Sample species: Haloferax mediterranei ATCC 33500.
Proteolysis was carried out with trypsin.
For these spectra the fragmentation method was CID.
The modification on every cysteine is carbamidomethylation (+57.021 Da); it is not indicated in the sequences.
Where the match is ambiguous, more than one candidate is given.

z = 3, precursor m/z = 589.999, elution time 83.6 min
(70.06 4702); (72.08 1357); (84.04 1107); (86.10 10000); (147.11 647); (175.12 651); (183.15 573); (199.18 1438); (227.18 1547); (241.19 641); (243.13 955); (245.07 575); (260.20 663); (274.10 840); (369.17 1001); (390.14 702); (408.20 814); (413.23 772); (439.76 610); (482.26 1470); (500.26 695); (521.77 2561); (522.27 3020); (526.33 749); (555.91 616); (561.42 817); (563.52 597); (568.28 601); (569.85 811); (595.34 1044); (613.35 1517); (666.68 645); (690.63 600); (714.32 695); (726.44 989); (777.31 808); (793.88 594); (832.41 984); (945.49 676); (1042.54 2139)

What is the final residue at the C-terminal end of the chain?
The residue is lysine (K).

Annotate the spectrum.
m/z 147.11: y(1)
m/z 260.20: y(2)
m/z 832.41: y(7)
m/z 945.49: y(8)
m/z 1042.54: y(9)
m/z 521.77: y(9)++
m/z 227.18: b(2)
m/z 526.33: b(5)
m/z 613.35: b(6)
m/z 726.44: b(7)
m/z 595.34: b(6)-H2O
m/z 199.18: a(2)
m/z 70.06: immonium P
m/z 84.04: immonium E-H2O
m/z 86.10: immonium L/I
m/z 522.27: y(9)++ 13C

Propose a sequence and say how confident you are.
LLIGESIPLDEEQALK
Posterior probability: 0.99
Other contenders: nothing close

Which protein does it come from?
Cation efflux protein (cat, I3R180), residues 230 to 245.

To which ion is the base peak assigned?
mz=86.10; ion=immonium L/I; description=the immonium ion of leucine or isoleucine

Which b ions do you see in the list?
b2, b5, b6 and b7.

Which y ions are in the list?
y1, y2, y7, y8 and y9.